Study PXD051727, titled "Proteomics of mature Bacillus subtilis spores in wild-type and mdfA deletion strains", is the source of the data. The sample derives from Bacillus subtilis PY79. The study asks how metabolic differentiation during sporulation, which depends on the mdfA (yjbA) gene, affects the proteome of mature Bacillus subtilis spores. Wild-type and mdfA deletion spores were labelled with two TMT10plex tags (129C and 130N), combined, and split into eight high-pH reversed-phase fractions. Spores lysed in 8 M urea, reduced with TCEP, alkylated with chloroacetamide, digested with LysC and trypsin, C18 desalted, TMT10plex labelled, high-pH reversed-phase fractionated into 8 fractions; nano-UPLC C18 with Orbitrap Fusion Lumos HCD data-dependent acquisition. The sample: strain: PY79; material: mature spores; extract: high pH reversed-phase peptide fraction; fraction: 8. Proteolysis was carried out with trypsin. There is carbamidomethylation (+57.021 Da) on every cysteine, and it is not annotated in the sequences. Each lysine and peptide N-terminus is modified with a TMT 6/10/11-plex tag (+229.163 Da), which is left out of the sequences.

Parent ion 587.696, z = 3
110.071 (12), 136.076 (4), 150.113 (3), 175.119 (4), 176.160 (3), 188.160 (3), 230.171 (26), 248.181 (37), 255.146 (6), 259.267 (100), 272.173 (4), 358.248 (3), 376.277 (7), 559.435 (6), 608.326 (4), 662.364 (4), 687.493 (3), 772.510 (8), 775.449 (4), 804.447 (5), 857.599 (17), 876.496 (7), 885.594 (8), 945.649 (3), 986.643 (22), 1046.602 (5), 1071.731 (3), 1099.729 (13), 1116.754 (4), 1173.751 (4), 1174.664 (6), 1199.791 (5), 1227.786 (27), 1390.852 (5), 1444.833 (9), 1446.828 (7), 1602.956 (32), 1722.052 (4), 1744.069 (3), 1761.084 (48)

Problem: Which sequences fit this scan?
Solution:
* KQGITIQYVPR [high]

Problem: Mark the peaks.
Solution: 136.076 [immonium Y], 175.119 [y1], 230.171 [intact tag], 255.146 [y2-NH3], 272.173 [y2], 358.248 [b2^2], 559.435 [a1], 662.364 [y5], 687.493 [a2], 772.510 [b3], 775.449 [y6], 857.599 [a4], 876.496 [y7], 885.594 [b4], 986.643 [b5], 1046.602 [y9], 1071.731 [a6], 1099.729 [b6], 1174.664 [y10], 1199.791 [a7], 1227.786 [b7], 1390.852 [b8], 1761.084 [precursor]

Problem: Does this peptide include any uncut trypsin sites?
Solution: No cut occurred after K1, so the count is 1.

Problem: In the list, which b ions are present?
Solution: b2, b3, b4, b5, b6, b7 and b8.

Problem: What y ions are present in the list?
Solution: y1, y2, y5, y6, y7, y9 and y10.

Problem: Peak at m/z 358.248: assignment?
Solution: It is b2^2 at m/z 358.248: the first 2 residues (KQ), charge 2+.